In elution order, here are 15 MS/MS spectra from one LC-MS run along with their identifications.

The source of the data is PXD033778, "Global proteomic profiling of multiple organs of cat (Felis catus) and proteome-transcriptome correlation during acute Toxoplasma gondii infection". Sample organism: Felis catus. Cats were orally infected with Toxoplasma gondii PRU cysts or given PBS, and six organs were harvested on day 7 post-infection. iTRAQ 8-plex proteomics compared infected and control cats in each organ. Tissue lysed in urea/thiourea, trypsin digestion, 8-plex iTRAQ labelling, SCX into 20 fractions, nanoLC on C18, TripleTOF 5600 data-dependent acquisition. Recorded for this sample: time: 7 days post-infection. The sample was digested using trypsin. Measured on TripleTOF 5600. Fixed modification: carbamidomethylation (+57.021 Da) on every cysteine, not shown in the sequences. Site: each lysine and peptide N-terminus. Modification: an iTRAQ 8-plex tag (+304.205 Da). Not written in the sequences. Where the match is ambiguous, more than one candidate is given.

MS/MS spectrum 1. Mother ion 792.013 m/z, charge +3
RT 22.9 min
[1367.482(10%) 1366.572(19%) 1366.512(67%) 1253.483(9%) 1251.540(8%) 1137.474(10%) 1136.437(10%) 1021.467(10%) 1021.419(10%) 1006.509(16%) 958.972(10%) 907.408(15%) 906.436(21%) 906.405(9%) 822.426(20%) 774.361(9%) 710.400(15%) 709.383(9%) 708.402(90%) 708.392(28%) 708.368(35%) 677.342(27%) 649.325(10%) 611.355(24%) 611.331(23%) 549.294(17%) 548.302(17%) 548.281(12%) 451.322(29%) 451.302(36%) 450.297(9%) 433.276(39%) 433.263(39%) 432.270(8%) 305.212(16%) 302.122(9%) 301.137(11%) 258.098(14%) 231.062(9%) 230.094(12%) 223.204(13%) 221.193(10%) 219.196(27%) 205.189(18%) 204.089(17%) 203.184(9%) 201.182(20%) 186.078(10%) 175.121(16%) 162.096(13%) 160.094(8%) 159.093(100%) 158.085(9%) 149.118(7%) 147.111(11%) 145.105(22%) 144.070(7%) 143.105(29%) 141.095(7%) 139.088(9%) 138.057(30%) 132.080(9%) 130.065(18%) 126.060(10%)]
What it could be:
* QDENDDDDDWNPCK (0.99)
Bonds covered: 9 of 13; Protein's organism: Felis catus
Matched peaks:
m/z 159.093: imm. W
m/z 305.212: whole tag
m/z 433.276: b1
m/z 451.322: y1
m/z 548.302: b2
m/z 611.355: y2
m/z 677.342: b3
m/z 708.402: y3
m/z 774.361: b4-17
m/z 906.405: b5
m/z 1021.419: b6
m/z 1366.512: b9

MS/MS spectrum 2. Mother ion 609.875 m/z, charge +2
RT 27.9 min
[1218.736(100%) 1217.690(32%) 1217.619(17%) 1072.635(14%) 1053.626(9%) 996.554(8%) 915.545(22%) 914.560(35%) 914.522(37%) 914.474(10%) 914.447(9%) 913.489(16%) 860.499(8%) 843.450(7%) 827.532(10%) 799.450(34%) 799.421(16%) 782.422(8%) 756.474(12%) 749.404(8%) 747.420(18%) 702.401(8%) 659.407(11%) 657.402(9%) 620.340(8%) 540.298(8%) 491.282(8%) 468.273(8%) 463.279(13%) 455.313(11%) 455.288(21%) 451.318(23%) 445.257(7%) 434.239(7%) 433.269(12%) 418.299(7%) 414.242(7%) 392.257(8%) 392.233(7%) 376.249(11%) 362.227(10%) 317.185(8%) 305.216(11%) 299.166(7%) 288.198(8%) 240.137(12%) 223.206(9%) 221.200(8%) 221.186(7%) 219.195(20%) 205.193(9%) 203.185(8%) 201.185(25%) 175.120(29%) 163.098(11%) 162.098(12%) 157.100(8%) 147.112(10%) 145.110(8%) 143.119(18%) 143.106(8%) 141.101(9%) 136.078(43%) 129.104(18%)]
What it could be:
* SAVANLALR (0.90)
Bonds covered: 6 of 8; Protein's organism: Felis catus
Matched peaks:
m/z 175.120: y1
m/z 288.198: y2
m/z 455.288: y4-17
m/z 463.279: b2
m/z 657.402: y6
m/z 747.420: b5
m/z 756.474: y7
m/z 860.499: b6
m/z 914.522: b7-17
m/z 1218.736: p

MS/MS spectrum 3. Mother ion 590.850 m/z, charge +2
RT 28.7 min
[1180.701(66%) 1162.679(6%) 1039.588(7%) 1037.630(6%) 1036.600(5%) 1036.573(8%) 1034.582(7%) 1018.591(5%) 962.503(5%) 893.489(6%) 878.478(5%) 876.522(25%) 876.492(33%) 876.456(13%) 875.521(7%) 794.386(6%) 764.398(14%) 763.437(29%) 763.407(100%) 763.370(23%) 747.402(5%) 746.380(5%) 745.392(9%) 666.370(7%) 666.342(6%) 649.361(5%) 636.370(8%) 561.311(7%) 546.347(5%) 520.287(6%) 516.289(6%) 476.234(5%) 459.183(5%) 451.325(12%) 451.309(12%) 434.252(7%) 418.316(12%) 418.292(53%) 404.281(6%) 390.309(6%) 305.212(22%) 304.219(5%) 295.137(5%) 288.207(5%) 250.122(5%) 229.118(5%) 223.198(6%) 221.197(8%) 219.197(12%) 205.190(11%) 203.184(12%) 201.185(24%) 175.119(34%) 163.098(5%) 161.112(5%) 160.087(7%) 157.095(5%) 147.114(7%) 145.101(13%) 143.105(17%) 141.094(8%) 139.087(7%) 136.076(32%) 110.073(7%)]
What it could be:
* IPTNYLR (0.85)
* anything else (0.15)
Bonds covered: 4 of 6; Protein's organism: Felis catus
Matched peaks:
m/z 136.076: imm. Y
m/z 175.119: y1
m/z 288.207: y2
m/z 305.212: whole tag
m/z 390.309: a1
m/z 418.292: b1
m/z 666.370: y5
m/z 745.392: y6-18
m/z 746.380: y6-17
m/z 763.407: y6
m/z 876.492: b5-17
m/z 893.489: b5
m/z 1180.701: p

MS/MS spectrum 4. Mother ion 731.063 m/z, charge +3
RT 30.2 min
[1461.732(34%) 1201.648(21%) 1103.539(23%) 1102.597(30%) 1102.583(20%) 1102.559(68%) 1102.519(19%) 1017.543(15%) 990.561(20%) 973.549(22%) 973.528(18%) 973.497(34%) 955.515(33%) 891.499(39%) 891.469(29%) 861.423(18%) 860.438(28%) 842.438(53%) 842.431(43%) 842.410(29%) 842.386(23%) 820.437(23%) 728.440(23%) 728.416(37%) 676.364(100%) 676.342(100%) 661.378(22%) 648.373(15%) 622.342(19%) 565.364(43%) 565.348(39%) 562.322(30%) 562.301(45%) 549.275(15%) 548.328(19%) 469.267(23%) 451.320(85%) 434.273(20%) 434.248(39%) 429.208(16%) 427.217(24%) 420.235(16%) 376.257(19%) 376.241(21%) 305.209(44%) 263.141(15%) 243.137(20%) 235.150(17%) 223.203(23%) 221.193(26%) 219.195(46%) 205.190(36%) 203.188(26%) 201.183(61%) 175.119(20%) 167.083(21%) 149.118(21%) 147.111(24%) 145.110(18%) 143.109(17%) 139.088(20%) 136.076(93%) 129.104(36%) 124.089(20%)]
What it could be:
* EQNPSIEVVYYNK (0.99)
Bonds covered: 11 of 12; Protein's organism: Felis catus
Matched peaks:
m/z 136.076: imm. Y
m/z 427.217: internal-PSIE
m/z 434.248: b1
m/z 451.320: y1
m/z 548.328: y2-17
m/z 562.322: b2
m/z 565.364: y2
m/z 648.373: a3
m/z 676.364: b3
m/z 728.416: y3
m/z 842.431: b5-18
m/z 860.438: b5
m/z 891.499: y4
m/z 955.515: b6-18
m/z 973.528: b6
m/z 990.561: y5
m/z 1102.559: b7
m/z 1201.648: b8

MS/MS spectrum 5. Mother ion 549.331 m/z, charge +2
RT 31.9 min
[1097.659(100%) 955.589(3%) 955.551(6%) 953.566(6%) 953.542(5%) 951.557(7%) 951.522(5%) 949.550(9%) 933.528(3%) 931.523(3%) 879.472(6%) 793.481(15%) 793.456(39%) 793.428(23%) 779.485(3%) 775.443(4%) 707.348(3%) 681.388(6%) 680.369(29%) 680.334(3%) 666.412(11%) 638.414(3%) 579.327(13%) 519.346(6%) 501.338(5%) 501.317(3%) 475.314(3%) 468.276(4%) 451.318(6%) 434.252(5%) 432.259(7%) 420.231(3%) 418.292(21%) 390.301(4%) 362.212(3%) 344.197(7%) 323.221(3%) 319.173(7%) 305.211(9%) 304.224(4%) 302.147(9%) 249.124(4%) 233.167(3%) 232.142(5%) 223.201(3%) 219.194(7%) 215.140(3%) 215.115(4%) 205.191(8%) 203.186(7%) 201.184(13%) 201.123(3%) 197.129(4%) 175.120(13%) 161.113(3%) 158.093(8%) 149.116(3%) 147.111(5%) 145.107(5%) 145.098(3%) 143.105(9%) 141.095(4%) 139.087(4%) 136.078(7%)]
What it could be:
* LTFISGR (0.99)
Bonds covered: 6 of 6; Protein's organism: Felis catus
Matched peaks:
m/z 158.093: y1-17
m/z 175.120: y1
m/z 215.115: y2-17
m/z 232.142: y2
m/z 302.147: y3-17
m/z 305.211: whole tag
m/z 319.173: y3
m/z 390.301: a1
m/z 418.292: b1
m/z 432.259: y4
m/z 501.338: b2-18
m/z 519.346: b2
m/z 579.327: y5
m/z 638.414: a3
m/z 666.412: b3
m/z 680.369: y6
m/z 779.485: b4
m/z 1097.659: p

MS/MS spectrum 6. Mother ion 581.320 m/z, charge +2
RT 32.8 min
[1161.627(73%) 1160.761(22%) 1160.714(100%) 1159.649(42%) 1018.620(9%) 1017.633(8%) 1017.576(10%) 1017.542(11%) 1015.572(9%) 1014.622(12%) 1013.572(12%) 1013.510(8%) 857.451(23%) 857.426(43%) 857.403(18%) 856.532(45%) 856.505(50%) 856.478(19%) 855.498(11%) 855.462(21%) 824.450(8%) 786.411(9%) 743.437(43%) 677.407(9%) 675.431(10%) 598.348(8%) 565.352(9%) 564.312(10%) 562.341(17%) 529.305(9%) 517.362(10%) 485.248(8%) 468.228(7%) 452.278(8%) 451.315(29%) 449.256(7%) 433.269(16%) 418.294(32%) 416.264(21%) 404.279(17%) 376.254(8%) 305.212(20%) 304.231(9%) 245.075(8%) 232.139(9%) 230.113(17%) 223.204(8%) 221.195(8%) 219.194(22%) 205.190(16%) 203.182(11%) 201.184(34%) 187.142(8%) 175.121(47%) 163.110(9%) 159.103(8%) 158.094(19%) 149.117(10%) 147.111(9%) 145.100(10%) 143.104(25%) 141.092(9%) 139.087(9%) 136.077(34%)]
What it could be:
* AGMIFYR (0.90)
Bonds covered: 6 of 6; Protein's organism: Felis catus
Matched peaks:
m/z 136.077: imm. Y
m/z 158.094: y1-17
m/z 175.121: y1
m/z 305.212: whole tag
m/z 376.254: b1
m/z 433.269: b2
m/z 468.228: y3-17
m/z 485.248: y3
m/z 564.312: b3
m/z 598.348: y4
m/z 677.407: b4
m/z 786.411: y6
m/z 824.450: b5

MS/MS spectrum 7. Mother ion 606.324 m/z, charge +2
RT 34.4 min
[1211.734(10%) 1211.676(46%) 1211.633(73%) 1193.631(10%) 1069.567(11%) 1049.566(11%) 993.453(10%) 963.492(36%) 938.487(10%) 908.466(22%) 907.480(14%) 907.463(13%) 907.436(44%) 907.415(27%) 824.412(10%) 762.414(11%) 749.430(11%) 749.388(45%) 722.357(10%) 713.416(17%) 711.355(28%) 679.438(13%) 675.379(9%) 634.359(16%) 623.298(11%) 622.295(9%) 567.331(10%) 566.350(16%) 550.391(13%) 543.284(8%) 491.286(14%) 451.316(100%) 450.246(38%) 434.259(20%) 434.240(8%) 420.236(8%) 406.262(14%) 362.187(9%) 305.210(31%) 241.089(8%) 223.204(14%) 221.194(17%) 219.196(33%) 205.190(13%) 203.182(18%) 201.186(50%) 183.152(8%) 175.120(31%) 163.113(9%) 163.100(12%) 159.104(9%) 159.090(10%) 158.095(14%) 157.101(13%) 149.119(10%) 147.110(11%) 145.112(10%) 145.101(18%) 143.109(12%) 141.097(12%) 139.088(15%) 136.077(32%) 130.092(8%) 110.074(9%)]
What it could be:
* WVGDAFGR (0.90)
Bonds covered: 4 of 7; Protein's organism: Felis catus
Matched peaks:
m/z 158.095: y1-17
m/z 159.090: imm. W
m/z 175.120: y1
m/z 362.187: y3-17
m/z 450.246: y4
m/z 491.286: b1
m/z 622.295: y6
m/z 762.414: b4

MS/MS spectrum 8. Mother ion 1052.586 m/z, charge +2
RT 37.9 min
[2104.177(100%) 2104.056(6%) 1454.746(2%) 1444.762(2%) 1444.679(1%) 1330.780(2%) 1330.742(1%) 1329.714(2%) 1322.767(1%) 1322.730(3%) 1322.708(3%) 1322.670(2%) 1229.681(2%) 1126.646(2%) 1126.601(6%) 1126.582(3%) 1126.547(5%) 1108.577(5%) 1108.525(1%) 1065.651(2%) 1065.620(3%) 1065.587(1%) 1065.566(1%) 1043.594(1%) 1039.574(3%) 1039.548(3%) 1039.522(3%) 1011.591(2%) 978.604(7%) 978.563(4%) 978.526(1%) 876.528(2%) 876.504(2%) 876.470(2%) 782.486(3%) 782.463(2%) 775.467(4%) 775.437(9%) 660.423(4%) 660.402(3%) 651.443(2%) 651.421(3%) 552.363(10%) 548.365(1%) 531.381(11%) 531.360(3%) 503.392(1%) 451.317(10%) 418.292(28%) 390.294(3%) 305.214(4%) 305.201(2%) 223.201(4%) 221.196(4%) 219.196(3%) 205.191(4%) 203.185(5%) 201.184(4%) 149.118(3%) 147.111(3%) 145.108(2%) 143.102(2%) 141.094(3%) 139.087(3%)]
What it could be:
* LIEDTYSPVMVTK (0.99)
Bonds covered: 11 of 12; Protein's organism: Felis catus
Matched peaks:
m/z 305.214: whole tag
m/z 390.294: a1
m/z 418.292: b1
m/z 451.317: y1
m/z 503.392: a2
m/z 531.381: b2
m/z 552.363: y2
m/z 651.443: y3
m/z 660.423: b3
m/z 775.437: b4
m/z 782.486: y4
m/z 876.504: b5
m/z 978.604: y6
m/z 1039.574: b6
m/z 1043.594: p-18^2
m/z 1065.620: y7
m/z 1108.577: b7-18
m/z 1126.601: b7
m/z 1322.708: b9
m/z 1329.714: y9
m/z 1444.762: y10
m/z 2104.177: p

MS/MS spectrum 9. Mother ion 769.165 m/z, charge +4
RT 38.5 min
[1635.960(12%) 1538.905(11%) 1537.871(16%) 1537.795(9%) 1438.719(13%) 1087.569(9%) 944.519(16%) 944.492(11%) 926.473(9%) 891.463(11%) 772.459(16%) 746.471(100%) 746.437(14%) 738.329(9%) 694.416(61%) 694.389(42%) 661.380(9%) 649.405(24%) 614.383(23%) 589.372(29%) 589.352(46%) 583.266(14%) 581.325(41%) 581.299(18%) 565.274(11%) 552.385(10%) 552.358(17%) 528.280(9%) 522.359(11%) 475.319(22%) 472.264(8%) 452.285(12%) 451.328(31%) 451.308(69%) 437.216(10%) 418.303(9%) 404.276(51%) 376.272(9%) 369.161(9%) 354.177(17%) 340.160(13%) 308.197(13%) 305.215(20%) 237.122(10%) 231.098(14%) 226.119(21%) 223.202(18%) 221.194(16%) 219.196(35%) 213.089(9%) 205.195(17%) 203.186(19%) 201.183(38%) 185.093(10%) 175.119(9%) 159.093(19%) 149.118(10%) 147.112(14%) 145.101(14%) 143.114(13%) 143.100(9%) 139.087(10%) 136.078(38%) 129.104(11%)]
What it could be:
* FELPMGTTEQPPLPQQTQPPTK (0.90)
Bonds covered: 8 of 21; Protein's organism: Felis catus
Matched peaks:
m/z 305.215: whole tag
m/z 308.197: internal-PPL
m/z 354.177: internal-PQQ
m/z 451.328: y1
m/z 452.285: b1
m/z 552.358: y2
m/z 581.325: b2
m/z 694.416: b3
m/z 746.471: y4
m/z 1438.719: b10
m/z 1538.905: y11
m/z 1635.960: y12

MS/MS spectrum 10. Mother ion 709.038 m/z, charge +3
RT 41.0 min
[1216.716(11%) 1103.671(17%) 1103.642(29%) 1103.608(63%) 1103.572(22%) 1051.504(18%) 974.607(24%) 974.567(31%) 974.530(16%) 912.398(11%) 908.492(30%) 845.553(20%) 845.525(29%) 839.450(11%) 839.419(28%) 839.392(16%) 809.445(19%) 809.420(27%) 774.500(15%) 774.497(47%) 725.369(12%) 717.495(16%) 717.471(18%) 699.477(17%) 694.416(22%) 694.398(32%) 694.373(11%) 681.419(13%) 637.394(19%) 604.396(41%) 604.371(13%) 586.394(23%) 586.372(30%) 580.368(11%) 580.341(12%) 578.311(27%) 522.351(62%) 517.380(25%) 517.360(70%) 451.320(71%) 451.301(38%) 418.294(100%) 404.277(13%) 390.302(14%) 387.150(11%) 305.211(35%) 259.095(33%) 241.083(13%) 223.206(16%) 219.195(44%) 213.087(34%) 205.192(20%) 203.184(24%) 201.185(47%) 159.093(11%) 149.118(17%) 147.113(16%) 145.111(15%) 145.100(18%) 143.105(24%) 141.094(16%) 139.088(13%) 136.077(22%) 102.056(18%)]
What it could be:
* SADFNPDFVFTEK (0.90)
Bonds covered: 7 of 12; Protein's organism: Felis catus
Matched peaks:
m/z 102.056: imm. E
m/z 305.211: whole tag
m/z 451.320: y1
m/z 578.311: b3
m/z 580.368: y2
m/z 681.419: y3
m/z 725.369: b4
m/z 839.419: b5
m/z 1051.504: b7

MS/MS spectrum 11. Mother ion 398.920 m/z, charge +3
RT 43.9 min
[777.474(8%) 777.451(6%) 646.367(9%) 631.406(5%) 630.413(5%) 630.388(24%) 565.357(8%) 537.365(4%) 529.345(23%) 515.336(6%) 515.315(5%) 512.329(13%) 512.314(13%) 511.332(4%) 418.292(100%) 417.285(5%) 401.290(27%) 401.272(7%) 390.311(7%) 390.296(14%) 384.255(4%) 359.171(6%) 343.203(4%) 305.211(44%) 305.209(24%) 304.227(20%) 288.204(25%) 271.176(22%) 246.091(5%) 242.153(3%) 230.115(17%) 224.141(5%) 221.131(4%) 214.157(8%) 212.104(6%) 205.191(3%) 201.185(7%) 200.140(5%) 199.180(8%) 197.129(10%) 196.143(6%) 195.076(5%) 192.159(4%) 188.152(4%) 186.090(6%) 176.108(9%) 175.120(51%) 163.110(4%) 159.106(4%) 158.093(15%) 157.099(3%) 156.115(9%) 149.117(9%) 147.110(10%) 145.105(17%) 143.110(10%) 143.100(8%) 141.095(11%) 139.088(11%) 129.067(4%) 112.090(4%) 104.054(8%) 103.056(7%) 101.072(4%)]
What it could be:
* LFTQILR (0.99)
Bonds covered: 6 of 6; Protein's organism: Felis catus
Matched peaks:
m/z 158.093: y1-17
m/z 175.120: y1
m/z 212.104: internal-TQ-18
m/z 230.115: internal-TQ
m/z 271.176: y2-17
m/z 288.204: y2
m/z 305.211: whole tag
m/z 384.255: y3-17
m/z 390.296: a1
m/z 401.290: y3
m/z 418.292: b1
m/z 511.332: y4-18
m/z 512.314: y4-17
m/z 529.345: y4
m/z 537.365: a2
m/z 565.357: b2
m/z 630.388: y5
m/z 777.451: y6

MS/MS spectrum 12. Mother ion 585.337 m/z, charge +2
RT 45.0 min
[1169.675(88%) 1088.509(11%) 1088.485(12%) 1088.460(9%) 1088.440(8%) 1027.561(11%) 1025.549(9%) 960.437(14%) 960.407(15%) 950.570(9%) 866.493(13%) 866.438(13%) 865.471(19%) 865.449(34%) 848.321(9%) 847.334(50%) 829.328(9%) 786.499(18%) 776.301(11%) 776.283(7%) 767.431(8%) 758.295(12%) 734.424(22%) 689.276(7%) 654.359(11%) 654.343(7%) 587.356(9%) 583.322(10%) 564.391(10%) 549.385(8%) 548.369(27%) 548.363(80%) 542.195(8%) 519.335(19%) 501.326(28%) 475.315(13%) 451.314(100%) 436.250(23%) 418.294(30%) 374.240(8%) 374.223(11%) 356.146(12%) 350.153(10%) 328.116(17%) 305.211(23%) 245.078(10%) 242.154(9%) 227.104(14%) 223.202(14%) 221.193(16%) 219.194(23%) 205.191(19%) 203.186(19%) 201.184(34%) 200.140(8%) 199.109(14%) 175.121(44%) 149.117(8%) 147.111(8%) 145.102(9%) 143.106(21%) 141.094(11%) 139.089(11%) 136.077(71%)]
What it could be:
* MFAILDR (0.90)
Bonds covered: 5 of 6; Protein's organism: Felis catus
Matched peaks:
m/z 175.121: y1
m/z 305.211: whole tag
m/z 436.250: b1
m/z 583.322: b2
m/z 587.356: y5
m/z 654.359: b3
m/z 734.424: y6
m/z 767.431: b4
m/z 1169.675: p

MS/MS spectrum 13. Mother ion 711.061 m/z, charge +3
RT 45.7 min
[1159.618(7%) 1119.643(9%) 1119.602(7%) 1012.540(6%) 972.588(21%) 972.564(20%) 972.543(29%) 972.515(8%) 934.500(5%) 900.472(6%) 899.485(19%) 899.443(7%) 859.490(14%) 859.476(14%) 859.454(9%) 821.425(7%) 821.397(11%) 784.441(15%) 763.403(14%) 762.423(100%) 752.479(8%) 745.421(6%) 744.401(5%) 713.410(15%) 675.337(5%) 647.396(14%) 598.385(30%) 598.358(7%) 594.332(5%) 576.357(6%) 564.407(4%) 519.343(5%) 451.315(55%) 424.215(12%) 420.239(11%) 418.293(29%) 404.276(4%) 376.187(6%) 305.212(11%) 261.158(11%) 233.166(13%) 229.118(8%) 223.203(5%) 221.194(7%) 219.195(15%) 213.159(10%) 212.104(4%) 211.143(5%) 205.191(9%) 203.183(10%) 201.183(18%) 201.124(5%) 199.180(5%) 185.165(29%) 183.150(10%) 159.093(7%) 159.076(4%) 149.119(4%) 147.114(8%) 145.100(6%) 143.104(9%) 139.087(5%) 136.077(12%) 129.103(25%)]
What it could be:
* LTGADPIFIDADFK (0.99)
Bonds covered: 13 of 13; Protein's organism: Felis catus
Matched peaks:
m/z 159.076: internal-TG
m/z 211.143: internal-PI
m/z 229.118: internal-ID
m/z 261.158: internal-IF
m/z 305.212: whole tag
m/z 376.187: internal-FID
m/z 418.293: b1
m/z 451.315: y1
m/z 519.343: b2
m/z 576.357: b3
m/z 598.385: y2
m/z 647.396: b4
m/z 713.410: y3
m/z 744.401: b5-18
m/z 762.423: b5
m/z 784.441: y4
m/z 859.476: b6
m/z 899.485: y5
m/z 972.564: b7
m/z 1012.540: y6
m/z 1119.643: b8
m/z 1159.618: y7

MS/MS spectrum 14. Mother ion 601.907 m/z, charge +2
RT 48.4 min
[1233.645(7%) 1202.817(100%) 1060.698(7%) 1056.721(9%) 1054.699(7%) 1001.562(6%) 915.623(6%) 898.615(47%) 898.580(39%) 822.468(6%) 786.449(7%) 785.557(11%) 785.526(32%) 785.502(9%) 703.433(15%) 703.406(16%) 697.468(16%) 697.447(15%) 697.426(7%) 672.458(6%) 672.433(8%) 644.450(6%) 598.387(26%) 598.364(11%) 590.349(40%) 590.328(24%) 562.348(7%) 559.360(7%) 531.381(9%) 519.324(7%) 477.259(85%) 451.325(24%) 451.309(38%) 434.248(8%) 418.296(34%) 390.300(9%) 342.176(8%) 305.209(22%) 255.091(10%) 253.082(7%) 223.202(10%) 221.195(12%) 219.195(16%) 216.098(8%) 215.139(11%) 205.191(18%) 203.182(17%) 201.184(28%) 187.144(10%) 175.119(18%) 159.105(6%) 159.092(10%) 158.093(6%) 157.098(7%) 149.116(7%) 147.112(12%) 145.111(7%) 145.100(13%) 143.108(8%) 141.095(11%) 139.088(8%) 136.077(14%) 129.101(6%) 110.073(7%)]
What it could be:
* ILLTLGLR (0.90)
Bonds covered: 5 of 7; Protein's organism: Felis catus
Matched peaks:
m/z 158.093: y1-17
m/z 175.119: y1
m/z 390.300: a1
m/z 418.296: b1
m/z 531.381: b2
m/z 559.360: y5
m/z 672.433: y6
m/z 785.526: y7
m/z 915.623: b6
m/z 1202.817: p

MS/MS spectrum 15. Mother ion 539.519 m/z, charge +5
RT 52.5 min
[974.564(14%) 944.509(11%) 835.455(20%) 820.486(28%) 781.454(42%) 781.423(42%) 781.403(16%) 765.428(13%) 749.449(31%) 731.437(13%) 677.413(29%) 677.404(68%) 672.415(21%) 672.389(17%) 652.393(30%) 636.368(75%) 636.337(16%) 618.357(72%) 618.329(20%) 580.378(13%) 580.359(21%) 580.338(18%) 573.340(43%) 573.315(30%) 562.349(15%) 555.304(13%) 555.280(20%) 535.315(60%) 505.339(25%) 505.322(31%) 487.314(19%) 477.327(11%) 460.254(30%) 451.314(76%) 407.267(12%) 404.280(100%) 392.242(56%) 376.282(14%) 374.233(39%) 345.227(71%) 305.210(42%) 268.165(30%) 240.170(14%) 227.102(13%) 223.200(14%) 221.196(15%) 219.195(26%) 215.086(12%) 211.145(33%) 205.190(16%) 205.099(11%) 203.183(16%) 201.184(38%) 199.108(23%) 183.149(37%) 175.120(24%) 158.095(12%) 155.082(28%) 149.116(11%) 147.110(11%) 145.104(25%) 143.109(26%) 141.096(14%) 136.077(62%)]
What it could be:
* VMTIAPGLFGTPLLTSLPEK (0.90)
Bonds covered: 9 of 19; Protein's organism: Felis catus
Matched peaks:
m/z 268.165: internal-PGL
m/z 305.210: whole tag
m/z 376.282: a1
m/z 404.280: b1
m/z 451.314: y1
m/z 535.315: b2
m/z 562.349: y2-18
m/z 580.359: y2
m/z 618.357: b3-18
m/z 636.368: b3
m/z 677.413: y3
m/z 731.437: b4-18
m/z 749.449: b4
m/z 820.486: b5
m/z 974.564: b7